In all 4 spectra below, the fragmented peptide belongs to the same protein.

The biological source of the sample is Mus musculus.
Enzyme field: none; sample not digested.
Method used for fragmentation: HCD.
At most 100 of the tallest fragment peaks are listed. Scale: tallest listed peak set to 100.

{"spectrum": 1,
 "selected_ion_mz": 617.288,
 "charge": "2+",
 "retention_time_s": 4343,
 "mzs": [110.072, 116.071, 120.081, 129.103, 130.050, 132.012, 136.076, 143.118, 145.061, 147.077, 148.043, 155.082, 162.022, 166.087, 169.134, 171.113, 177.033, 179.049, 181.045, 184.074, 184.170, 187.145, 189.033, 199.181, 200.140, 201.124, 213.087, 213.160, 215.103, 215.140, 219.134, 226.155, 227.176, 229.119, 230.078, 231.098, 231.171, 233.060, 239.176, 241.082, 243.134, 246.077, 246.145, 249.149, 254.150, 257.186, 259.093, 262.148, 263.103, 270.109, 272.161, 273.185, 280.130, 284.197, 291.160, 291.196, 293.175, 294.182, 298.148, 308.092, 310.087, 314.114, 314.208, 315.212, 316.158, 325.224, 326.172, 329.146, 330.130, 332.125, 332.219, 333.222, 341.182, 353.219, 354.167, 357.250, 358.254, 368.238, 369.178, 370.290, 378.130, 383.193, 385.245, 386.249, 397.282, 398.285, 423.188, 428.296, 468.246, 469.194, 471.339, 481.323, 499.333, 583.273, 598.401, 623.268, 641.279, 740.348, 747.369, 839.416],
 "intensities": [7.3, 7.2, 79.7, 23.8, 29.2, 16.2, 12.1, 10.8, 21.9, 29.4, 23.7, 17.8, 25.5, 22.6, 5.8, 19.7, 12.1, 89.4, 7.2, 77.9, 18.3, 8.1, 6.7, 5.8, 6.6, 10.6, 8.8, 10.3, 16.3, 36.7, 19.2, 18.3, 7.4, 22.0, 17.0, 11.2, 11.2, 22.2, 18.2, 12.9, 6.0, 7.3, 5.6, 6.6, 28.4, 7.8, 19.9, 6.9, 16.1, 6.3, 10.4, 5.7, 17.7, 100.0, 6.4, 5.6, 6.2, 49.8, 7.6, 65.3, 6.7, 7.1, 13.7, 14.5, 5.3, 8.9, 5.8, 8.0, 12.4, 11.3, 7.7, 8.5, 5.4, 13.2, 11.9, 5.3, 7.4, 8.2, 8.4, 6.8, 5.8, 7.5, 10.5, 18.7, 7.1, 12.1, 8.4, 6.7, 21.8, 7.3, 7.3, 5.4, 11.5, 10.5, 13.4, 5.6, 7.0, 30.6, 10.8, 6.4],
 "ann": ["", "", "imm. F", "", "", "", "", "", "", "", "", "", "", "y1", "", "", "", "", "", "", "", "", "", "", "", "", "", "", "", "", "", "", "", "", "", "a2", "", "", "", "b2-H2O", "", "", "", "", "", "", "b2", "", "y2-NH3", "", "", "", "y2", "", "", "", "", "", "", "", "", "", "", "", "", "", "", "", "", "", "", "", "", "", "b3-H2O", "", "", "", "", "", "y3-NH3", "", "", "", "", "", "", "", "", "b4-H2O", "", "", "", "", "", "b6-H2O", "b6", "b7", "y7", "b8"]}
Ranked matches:
1. EELDPGVVDNF - 0.99

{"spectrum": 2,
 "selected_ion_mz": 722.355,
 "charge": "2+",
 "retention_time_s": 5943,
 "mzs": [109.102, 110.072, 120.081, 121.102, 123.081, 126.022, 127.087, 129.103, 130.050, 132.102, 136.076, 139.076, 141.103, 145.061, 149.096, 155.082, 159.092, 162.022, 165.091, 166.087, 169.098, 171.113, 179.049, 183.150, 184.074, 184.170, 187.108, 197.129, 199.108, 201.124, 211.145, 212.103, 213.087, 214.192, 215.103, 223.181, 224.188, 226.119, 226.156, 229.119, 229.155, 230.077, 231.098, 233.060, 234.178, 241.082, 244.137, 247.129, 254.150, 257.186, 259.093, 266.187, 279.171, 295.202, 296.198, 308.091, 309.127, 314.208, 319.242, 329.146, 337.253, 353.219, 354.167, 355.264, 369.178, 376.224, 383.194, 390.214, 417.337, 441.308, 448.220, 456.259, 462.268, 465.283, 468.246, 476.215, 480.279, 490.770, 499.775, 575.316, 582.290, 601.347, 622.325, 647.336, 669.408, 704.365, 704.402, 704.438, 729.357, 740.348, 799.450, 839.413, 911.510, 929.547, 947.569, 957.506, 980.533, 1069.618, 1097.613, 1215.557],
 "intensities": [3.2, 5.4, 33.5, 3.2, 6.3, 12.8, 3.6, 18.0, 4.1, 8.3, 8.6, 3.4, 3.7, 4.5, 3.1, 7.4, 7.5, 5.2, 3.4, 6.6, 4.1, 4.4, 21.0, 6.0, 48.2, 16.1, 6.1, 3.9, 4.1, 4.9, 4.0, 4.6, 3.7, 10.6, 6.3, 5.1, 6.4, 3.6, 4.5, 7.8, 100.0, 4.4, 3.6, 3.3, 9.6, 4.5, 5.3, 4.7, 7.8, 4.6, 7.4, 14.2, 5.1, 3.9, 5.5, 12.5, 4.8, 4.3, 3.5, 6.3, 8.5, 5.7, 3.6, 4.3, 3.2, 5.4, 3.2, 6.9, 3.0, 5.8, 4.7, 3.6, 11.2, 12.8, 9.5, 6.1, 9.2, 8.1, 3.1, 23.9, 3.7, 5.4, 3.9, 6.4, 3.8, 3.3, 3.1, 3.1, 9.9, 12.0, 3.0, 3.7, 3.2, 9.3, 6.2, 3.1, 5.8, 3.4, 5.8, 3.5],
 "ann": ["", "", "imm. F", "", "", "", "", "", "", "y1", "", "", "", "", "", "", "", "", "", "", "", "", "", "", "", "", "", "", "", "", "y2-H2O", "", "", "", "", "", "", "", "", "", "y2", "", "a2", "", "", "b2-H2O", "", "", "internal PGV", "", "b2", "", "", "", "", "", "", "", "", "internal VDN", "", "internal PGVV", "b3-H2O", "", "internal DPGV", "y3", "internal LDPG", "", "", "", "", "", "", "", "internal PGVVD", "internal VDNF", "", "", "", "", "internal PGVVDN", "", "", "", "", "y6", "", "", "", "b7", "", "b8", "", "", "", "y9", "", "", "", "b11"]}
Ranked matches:
1. EELDPGVVDNFPL - 0.99

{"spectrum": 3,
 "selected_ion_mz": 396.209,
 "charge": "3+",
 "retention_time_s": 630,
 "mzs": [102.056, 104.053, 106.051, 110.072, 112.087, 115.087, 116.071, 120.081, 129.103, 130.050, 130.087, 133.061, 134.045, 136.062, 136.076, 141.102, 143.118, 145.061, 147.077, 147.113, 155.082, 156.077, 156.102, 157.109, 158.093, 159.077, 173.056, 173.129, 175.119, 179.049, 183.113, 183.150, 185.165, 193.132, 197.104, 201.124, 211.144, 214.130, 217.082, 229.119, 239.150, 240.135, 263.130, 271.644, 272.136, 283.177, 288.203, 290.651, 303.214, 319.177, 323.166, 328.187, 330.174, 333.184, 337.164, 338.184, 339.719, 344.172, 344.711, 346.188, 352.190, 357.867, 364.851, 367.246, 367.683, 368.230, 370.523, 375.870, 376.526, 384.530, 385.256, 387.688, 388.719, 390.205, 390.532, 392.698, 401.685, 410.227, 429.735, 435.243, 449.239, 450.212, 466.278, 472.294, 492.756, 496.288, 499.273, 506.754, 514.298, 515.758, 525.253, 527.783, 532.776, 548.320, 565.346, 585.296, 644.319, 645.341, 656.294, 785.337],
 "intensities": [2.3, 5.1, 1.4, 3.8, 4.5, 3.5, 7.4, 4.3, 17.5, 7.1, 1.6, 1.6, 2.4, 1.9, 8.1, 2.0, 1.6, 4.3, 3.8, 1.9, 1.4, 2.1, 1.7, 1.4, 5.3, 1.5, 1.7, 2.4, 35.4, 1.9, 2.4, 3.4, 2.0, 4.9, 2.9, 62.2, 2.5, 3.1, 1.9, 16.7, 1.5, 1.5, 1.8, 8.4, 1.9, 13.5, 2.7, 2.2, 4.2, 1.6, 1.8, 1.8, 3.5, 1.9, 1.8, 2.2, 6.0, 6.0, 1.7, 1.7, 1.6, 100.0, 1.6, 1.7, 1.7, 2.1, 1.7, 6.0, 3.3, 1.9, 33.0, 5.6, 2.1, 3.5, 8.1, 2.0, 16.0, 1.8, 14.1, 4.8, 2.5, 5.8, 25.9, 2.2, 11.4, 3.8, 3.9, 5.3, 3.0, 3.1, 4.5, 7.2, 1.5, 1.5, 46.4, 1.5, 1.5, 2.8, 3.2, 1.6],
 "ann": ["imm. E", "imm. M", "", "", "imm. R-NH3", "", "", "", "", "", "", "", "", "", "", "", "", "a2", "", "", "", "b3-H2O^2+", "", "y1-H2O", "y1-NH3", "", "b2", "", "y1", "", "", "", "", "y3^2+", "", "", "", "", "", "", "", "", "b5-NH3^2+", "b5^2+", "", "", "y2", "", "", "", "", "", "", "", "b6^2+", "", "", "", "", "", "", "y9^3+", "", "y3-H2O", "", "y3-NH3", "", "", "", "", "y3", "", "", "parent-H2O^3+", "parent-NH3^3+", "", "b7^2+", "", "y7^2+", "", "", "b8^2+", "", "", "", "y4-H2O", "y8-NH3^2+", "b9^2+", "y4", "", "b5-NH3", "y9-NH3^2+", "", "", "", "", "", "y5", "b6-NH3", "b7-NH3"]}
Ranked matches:
1. DGRGRMEPIR - 0.99

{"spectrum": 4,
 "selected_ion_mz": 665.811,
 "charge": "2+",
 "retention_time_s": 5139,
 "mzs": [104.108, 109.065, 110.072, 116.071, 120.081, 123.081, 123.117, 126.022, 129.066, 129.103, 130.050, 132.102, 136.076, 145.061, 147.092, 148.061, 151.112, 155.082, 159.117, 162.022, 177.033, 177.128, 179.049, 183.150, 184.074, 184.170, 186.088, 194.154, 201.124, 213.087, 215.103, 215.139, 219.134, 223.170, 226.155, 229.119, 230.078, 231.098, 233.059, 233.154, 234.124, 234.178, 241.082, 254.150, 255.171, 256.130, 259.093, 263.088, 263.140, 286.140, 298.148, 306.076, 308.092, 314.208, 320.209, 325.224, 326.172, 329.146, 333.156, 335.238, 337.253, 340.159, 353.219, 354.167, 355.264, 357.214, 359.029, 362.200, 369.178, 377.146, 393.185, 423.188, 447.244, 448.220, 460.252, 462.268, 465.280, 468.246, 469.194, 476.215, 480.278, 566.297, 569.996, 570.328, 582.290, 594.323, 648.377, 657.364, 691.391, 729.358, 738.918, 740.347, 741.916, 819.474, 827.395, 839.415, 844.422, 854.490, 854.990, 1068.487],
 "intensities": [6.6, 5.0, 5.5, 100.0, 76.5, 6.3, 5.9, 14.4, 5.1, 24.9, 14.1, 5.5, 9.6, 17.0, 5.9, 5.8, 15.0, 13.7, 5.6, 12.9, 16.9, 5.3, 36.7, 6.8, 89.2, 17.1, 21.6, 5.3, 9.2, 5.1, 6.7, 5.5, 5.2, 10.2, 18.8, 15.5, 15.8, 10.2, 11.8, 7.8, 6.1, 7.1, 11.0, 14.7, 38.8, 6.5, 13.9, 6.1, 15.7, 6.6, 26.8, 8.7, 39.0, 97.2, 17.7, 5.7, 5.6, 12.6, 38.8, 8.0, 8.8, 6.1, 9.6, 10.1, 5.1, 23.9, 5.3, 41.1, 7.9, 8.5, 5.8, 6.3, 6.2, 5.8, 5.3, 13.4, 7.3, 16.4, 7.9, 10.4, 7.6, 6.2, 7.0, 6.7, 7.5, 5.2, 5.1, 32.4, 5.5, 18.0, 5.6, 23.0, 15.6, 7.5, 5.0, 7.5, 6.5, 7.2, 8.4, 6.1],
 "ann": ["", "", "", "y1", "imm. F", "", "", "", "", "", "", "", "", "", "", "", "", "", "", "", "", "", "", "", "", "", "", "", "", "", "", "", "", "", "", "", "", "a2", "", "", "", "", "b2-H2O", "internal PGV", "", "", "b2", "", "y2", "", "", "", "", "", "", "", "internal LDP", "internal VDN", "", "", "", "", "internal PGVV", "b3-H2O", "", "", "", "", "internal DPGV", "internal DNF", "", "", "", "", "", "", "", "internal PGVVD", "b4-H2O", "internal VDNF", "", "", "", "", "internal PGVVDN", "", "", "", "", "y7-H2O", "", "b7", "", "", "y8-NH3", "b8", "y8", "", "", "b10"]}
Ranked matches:
1. EELDPGVVDNFP - 0.99

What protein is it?
Glutathione S-transferase A3 (Gsta3, P30115).

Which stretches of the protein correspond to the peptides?
DGRGRMEPIR (11-20), EELDPGVVDNF (168-178), EELDPGVVDNFP (168-179), EELDPGVVDNFPL (168-180).

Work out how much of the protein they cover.
The peptides include 23 of the 221 residues of the protein (10%).